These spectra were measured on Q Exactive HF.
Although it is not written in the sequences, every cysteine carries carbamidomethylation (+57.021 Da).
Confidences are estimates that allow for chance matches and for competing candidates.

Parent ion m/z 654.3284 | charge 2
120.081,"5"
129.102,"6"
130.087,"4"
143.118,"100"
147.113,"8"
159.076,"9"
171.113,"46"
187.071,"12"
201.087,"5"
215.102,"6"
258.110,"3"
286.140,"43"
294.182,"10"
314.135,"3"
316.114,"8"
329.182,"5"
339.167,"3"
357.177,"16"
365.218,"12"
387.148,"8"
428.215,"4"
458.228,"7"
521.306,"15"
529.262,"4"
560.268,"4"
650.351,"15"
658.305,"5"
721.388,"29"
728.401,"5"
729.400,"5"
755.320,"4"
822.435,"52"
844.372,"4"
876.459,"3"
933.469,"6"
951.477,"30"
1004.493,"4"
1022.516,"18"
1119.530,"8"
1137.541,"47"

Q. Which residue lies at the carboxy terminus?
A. Residue: lysine (K).

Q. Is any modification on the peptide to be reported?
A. Yes. Modification list: deamidation on N5.

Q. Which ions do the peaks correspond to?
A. 147.11: y1, 294.18: y2, 521.31: y4, 650.35: y5, 951.48: y8, 357.18: b3, 658.31: b6, 129.10: y1-H2O, 130.09: y1-NH3, 933.47: y8-H2O, 339.17: b3-H2O, 329.18: a3, 120.08: imm(F)

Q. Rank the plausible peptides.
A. NEIVN[Deamidated]SENLFK (99%)

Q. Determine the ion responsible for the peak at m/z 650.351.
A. The signal at m/z 650.351 is annotated y5: the last 5 residues (ENLFK), charge 1+.